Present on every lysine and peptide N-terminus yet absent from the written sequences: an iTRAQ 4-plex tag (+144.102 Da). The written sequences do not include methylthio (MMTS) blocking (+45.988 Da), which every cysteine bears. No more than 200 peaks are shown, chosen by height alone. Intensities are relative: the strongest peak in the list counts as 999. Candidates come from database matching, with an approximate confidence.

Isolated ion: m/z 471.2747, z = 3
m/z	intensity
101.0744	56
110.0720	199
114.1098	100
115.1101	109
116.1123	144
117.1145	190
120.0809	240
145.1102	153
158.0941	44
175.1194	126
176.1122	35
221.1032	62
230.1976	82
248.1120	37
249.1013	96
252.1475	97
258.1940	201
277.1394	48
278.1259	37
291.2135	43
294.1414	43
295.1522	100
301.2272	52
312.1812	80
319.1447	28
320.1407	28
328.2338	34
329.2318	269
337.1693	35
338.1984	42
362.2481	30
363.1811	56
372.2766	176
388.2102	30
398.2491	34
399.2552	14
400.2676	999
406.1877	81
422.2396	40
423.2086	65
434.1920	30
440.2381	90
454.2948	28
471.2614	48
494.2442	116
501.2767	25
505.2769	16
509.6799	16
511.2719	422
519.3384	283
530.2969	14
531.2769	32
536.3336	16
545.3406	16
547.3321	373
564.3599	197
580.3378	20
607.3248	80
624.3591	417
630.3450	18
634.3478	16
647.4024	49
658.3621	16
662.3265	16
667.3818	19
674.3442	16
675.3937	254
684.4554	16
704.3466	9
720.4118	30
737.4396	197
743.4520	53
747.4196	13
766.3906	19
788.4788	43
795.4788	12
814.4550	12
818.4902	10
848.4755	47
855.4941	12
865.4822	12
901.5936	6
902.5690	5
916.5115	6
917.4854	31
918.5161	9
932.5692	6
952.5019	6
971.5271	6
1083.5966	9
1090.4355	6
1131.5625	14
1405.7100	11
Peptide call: LAAFQLLAQHR
Chance of being right: 99%
Molecular formula: C62[13C]3H106N19[15N]O15
Cleavages seen: 10 of 10
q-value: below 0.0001
Protein's organism: Acidithiobacillus ferrooxidans
Precursor neutral mass: 1410.802 Da
Assignments:
110.0720 → imm(H)
114.1098 → reporter
115.1101 → reporter
116.1123 → reporter
117.1145 → reporter
120.0809 → imm(F)
145.1102 → whole tag
158.0941 → y1-NH3
175.1194 → y1
230.1976 → a1
258.1940 → b1
295.1522 → y2-NH3
312.1812 → y2
329.2318 → b2
372.2766 → a3
400.2676 → b3
423.2086 → y3-NH3
440.2381 → y3
494.2442 → y4-NH3
511.2719 → y4
519.3384 → a4
547.3321 → b4
607.3248 → y5-NH3
624.3591 → y5
647.4024 → a5
658.3621 → b5-NH3
675.3937 → b5
720.4118 → y6-NH3
737.4396 → y6
788.4788 → b6
848.4755 → y7-NH3
1083.5966 → y9

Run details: Derived from Acidithiobacillus ferrooxidans ATCC 53993. Conditions of this sample: strain: ATCC 53993; material: cells; itraq mix: control (114), adapted to 100 mM CdSO4 (115), 60 min shock in 75 mM CdSO4 (116). enzyme=trypsin. MS used: TripleTOF 5600.